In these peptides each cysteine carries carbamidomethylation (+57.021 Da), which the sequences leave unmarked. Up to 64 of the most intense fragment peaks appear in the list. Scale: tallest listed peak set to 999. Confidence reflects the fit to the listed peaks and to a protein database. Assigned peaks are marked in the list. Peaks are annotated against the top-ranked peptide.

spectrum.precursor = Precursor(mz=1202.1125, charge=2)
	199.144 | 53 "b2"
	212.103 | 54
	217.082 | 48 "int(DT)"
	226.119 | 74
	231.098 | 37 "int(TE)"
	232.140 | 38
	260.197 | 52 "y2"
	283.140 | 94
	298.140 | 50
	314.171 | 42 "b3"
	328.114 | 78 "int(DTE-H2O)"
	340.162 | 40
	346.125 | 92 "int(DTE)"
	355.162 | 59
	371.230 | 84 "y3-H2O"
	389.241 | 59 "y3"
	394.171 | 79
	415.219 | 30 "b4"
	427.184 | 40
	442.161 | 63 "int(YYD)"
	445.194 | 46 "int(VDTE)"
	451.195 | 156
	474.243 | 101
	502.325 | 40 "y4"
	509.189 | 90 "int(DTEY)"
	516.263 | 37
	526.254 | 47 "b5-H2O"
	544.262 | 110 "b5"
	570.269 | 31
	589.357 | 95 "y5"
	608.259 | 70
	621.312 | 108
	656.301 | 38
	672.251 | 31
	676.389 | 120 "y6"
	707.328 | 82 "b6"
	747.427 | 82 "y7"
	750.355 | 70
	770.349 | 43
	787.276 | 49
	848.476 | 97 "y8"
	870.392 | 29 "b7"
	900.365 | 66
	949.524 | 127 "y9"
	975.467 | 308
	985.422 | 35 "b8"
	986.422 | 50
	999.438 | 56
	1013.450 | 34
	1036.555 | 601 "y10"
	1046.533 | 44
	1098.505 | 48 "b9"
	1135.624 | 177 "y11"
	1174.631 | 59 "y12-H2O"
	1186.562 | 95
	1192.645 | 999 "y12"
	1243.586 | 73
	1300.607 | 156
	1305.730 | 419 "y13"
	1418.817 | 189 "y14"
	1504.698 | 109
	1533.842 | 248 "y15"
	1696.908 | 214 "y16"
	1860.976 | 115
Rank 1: VVDTEYYDLLGVSTTASSIEIK - 99%
PTMs: none
Share of listed intensity explained: 66%
Backbone bonds with an ion: 19 of 21
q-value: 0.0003
Protein match: DnaJ-like protein 1 (DJP1, P40564)
Protein positions: 2-23
Protein's organism: Saccharomyces cerevisiae
Stretches of unproven order: I21-K22

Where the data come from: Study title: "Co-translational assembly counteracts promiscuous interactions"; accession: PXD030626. The sample was prepared from Saccharomyces cerevisiae. Recorded for this sample: material: affinity pull-down eluate. Digestion protease: trypsin. MS/MS acquired on Orbitrap Fusion Lumos. The peak lists were processed by MaxQuant, which moves fragments of known charge to their 1+ m/z.